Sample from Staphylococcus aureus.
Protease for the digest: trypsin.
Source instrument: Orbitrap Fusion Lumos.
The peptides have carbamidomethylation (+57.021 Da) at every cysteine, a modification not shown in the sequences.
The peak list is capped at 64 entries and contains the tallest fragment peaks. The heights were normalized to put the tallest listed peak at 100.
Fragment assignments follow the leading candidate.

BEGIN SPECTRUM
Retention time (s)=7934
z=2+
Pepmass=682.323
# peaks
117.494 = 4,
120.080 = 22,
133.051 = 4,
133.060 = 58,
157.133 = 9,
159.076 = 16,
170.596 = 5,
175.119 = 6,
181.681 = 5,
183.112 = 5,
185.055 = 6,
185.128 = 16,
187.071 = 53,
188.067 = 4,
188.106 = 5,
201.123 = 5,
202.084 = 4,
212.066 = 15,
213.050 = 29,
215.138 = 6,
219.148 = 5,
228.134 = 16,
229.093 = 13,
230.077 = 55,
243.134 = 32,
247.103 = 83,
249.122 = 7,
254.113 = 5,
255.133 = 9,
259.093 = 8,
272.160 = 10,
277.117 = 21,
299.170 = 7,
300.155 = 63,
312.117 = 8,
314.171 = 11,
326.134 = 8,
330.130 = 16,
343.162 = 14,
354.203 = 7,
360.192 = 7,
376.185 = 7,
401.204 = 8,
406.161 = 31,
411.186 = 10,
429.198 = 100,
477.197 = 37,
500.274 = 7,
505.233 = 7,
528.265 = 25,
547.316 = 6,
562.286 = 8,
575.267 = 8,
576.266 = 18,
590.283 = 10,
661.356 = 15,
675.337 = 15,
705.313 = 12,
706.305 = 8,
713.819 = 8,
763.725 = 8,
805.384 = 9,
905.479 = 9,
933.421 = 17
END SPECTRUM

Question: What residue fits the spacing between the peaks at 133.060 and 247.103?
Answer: Delta = 114.043; match: asparagine (N) (residue mass 114.043).

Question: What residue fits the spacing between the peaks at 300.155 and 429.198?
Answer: The distance between the peaks is 129.043, which fits the residue mass of glutamate (E), 129.043.

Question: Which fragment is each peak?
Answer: 133.060 -> y1 +N, 247.103 -> y2 +N, 360.192 -> y3 +I, 187.071 -> b2 +DA, 300.155 -> b3 +L, 429.198 -> b4 +E, 528.265 -> b5 +V, 675.337 -> b6 +F, 933.421 -> b8 +EE, 229.093 -> y2-H2O, 230.077 -> y2-NH3, 343.162 -> y3-NH3, 411.186 -> b4-H2O, 159.076 -> a2, 272.160 -> a3, 401.204 -> a4, 500.274 -> a5, 157.133 -> internal AL-CO, 185.128 -> internal AL, 215.138 -> internal LE-CO, 228.134 -> internal IN, 243.134 -> internal LE, 249.122 -> internal FE-CO, 259.093 -> internal EE, 277.117 -> internal FE, 299.170 -> internal AIN, 312.117 -> internal EEA-H2O, 314.171 -> internal ALE, 330.130 -> internal EEA, 376.185 -> internal EVF, 406.161 -> internal FEE, 477.197 -> internal FEEA, 120.080 -> Imm-F

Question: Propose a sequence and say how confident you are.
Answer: DALEVFEEAINN (0.99)

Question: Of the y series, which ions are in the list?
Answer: y1, y2 and y3.

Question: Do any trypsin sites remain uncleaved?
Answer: No, none.

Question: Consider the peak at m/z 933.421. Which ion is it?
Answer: m/z 933.421 is identified as b8, representing the first 8 residues (DALEVFEE), charge 1+.

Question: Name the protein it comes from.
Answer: Small ribosomal subunit protein uS7 (rpsG, P66615), residues 57 to 68.